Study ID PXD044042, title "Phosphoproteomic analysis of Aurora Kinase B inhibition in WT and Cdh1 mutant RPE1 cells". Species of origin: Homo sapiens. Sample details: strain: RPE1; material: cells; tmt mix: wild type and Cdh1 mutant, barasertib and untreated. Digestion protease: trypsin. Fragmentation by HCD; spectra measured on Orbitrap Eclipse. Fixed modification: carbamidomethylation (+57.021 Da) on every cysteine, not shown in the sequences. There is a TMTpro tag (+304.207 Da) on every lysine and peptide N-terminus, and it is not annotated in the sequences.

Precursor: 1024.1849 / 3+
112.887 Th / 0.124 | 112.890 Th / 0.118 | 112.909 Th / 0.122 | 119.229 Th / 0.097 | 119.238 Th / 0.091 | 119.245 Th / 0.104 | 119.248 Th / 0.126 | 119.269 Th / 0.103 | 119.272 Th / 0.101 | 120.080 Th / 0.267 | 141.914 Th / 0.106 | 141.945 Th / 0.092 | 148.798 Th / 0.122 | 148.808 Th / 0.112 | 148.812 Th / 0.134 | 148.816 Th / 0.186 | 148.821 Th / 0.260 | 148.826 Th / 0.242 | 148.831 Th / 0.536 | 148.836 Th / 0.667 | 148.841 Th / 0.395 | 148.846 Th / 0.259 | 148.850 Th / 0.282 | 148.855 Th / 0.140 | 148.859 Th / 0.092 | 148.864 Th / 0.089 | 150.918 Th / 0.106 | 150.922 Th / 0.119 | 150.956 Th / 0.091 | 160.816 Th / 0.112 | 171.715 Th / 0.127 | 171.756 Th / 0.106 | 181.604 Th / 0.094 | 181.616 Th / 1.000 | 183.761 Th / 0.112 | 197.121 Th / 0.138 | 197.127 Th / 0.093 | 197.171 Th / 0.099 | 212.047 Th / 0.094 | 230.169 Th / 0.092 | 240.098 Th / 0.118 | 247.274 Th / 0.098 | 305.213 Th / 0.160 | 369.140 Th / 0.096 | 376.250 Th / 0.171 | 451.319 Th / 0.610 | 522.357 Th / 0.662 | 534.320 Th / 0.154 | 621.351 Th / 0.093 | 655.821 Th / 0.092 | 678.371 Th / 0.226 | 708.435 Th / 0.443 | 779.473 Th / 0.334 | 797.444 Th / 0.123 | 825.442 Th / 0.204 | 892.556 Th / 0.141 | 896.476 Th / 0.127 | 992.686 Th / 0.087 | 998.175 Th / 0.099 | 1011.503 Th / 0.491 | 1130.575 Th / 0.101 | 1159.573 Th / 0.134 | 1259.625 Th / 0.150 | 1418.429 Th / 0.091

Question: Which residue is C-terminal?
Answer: The residue is lysine (K).

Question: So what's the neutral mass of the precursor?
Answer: A neutral mass of 3069.533 Da follows from (m/z − 1.00728) × 3.

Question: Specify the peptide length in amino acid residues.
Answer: 23 residues in total.

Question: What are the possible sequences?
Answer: ASASGFADFTSFGNEEQQLAWAK (99%)

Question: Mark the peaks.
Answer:
120.08: Imm-F
305.21: cleaved tag
376.25: b1+
451.32: y1+
522.36: y2+
534.32: b3+
621.35: b4+
678.37: b5+
708.44: y3+
779.47: y4+
797.44: a6+
825.44: b6+
892.56: y5+
896.48: b7+
1011.50: b8+
1259.63: b10+

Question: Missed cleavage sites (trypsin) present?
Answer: No site was missed.

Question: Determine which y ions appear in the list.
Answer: y1, y2, y3, y4 and y5.

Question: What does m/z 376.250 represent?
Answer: The ion at m/z 376.250 is b1+, corresponding to the first residue (A), charge 1+.